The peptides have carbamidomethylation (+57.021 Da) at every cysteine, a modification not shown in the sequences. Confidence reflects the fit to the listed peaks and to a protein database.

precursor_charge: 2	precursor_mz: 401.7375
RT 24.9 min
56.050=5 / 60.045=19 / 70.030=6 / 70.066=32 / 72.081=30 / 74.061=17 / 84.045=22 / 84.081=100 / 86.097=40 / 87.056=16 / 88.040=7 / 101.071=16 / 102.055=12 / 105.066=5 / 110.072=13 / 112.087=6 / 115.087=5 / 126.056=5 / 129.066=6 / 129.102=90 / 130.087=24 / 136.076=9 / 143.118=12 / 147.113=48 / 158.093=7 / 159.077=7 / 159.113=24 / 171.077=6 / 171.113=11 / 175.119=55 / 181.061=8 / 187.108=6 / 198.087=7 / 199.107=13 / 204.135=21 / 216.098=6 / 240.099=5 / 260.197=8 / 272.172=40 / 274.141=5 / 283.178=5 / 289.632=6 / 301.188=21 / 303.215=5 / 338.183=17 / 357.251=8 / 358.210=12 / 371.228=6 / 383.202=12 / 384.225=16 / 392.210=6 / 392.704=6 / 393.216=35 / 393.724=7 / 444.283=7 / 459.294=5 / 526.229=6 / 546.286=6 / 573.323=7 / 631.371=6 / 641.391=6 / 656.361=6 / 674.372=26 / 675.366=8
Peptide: KTESPIK
Assignment confidence: firm
Lower-ranked matches: none in contention
Mods: none | Molecular formula: C35H63N9O12 | Calculated monoisotopic mass: 801.4596 Da | Bonds covered: 6 of 6 | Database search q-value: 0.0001 | Precursor neutral mass: 801.460 Da | Order not fixed by the main ion series: none
What each peak is: [(60.045, "immonium S"), (70.066, "immonium P"), (74.061, "immonium T"), (84.045, "immonium E-H2O"), (84.081, "immonium K-NH3"), (86.097, "immonium L/I"), (102.055, "immonium E"), (129.102, "y1-H2O"), (130.087, "y1-NH3"), (147.113, "y1"), (260.197, "y2"), (357.251, "y3"), (444.283, "y4"), (573.323, "y5"), (656.361, "b6"), (674.372, "y6")]

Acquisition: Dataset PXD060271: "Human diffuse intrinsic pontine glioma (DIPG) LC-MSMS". Sample species: Homo sapiens. Protease for the digest: trypsin. Acquisition: HCD on Q Exactive HF.